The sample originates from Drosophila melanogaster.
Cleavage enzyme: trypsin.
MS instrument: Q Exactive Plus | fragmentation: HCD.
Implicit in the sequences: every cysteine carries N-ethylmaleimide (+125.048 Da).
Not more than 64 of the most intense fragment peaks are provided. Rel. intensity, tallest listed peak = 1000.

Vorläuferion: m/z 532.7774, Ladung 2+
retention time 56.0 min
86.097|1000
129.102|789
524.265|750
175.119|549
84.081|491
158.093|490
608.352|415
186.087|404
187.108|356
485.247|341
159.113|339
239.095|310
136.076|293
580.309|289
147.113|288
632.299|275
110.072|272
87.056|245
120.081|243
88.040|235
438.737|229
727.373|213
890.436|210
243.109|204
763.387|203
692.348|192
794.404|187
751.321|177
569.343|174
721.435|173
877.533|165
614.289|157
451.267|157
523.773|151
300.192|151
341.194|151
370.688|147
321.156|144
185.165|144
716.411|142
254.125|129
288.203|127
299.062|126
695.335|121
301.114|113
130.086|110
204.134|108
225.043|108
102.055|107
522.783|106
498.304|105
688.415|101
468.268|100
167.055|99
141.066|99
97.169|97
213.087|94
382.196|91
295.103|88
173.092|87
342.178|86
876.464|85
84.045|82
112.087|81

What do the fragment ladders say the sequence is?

Precursor m/z = 532.7774, charge = 2+, neutral mass = 1063.540 Da.

y series | from C-terminus | start H2O + H+ (19.018):
y1 175.119: +156.101 = R
y3 451.267: +276.148 = possibly L/I + Y
y4 580.309: +129.042 = E
y5 695.335: +115.026 = D
y6 794.404: +99.069 = V
Subtracting the last y ion from MH+: 270.14 = possibly N + R

b series, N-terminal residue first, counted from a proton (1.007):
b 485.247: +484.240 = an unresolved gap
b 614.289: +129.042 = E
b 727.373: +113.084 = L/I
b 890.436: +163.063 = Y
Difference between MH+ less water and the last b ion: 156.10 = R

Reading, N- to C-terminus: <270.14>VDELYR (unresolved stretches are given as masses). Each L may be isoleucine.

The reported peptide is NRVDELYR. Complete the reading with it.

270.14 Da is NR, whose residues add up to 270.144.
The peptide's calculated mass is 1063.541 Da.

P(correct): 99%
Peak assignments: [(84.045, "E-H2O immonium"), (86.097, "L/I immonium"), (87.056, "a1"), (88.040, "D immonium"), (102.055, "E immonium"), (112.087, "R-NH3 immonium"), (136.076, "Y immonium"), (158.093, "y1-NH3"), (175.119, "y1"), (254.125, "b2-NH3"), (321.156, "y2-NH3"), (451.267, "y3"), (485.247, "b4"), (523.773, "p-H2O(2+)"), (524.265, "p-NH3(2+)"), (580.309, "y4"), (614.289, "b5"), (695.335, "y5"), (727.373, "b6"), (794.404, "y6"), (890.436, "b7")]
Likely interfering peptide: RLEVAFKDNNSSSK/3 at m/z 532.28, with y1 147.113, b4 498.304, b5 569.343, b6 716.411, y7 751.321